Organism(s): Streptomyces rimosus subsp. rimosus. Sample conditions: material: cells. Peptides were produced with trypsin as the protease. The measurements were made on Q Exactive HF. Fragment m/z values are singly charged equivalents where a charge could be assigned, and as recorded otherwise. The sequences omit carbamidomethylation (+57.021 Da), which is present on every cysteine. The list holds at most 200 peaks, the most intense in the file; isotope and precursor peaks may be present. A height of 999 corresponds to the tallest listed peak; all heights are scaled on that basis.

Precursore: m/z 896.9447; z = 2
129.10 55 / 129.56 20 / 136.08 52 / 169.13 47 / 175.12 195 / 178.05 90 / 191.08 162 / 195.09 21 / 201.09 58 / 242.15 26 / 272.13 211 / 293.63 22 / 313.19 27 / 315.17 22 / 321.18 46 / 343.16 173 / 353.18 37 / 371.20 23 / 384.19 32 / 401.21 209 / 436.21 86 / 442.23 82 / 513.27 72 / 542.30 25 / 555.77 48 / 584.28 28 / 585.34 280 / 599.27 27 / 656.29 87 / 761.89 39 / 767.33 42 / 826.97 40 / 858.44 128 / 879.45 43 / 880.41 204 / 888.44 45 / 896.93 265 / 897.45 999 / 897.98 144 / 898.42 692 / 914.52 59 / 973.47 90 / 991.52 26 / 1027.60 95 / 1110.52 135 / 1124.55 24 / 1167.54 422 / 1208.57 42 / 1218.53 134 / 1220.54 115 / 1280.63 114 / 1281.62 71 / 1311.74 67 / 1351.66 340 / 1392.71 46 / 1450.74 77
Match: AEAAVALGHDSADAIPER
Conf.: 0.99
Next best: none
Calculated monoisotopic mass: 1791.8751 Da
Source protein: Erythronolide synthase, modules 1 and 2 (eryA4, A0ABY3YT70)
Species: Streptomyces rimosus
Measured neutral mass: 1791.875 Da
Order not fixed by the main ion series: A1-E2, S11-D13, A14-I15, P16-E17
Assigned peaks:
175.12 → y1
195.09 → int GH
201.09 → b2
242.15 → int AAV
272.13 → b3
313.19 → int AAVA
315.17 → a4
343.16 → b4
371.20 → int EAAV
384.19 → y3-NH3
401.21 → y3
442.23 → b5
513.27 → b6
555.77 → y10 2+
584.28 → y11 2+
585.34 → y5
858.44 → y8
888.44 → precursor-NH3 2+
973.47 → y9
1110.52 → y10
1167.54 → y11
1208.57 → b13
1280.63 → y12
1351.66 → y13
1450.74 → y14